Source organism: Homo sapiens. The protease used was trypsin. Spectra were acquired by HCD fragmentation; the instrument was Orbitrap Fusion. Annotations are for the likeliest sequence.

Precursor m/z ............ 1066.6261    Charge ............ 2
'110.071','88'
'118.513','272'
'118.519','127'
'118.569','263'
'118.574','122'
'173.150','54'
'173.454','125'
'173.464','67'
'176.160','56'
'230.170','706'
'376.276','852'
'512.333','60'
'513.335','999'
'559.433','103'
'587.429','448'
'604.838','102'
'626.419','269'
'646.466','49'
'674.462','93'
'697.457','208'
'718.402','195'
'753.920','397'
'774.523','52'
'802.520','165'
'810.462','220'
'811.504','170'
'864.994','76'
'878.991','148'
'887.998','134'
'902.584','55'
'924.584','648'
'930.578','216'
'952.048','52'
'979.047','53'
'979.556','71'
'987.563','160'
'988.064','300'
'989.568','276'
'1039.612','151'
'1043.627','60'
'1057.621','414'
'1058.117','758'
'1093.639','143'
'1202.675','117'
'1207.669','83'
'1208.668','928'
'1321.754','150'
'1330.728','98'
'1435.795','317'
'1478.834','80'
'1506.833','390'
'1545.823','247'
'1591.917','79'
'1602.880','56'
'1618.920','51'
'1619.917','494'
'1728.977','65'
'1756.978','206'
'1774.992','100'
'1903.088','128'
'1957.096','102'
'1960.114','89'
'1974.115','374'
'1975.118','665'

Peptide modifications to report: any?
Yes, the peptide carries a TMT 6/10/11-plex tag on the N-terminus, a TMT 6/10/11-plex tag on K1 and a TMT 6/10/11-plex tag on K12.

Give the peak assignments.
376.276 [y1 +K[TMT6plex]], 513.335 [y2 +H], 626.419 [y3 +L], 697.457 [y4 +A], 811.504 [y5 +N], 924.584 [y6 +L], 1039.612 [y7 +D], 1202.675 [y8 +Y], 1330.728 [y9 +Q], 1545.823 [y11 +SQ], 587.429 [b1 +[TMT6plex]-K[TMT6plex]], 674.462 [b2 +S], 802.520 [b3 +Q], 930.578 [b4 +Q], 1093.639 [b5 +Y], 1208.668 [b6 +D], 604.838 [b6²⁺], 1321.754 [b7 +L], 1435.795 [b8 +N], 718.402 [b8²⁺], 1506.833 [b9 +A], 753.920 [b9²⁺], 1619.917 [b10 +L], 810.462 [b10²⁺], 1756.978 [b11 +H], 878.991 [b11²⁺], 1602.880 [b10-NH3], 559.433 [a1], 646.466 [a2], 774.523 [a3], 902.584 [a4], 1478.834 [a9], 1591.917 [a10], 1728.977 [a11], 1057.621 [parent-H2O²⁺], 1058.117 [parent-NH3²⁺], 110.071 [imm. H], 230.170 [intact tag]

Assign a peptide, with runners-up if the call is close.
[TMT6plex]-K[TMT6plex]SQQYDLNALHK[TMT6plex]
Match probability: 0.99
Competing matches: none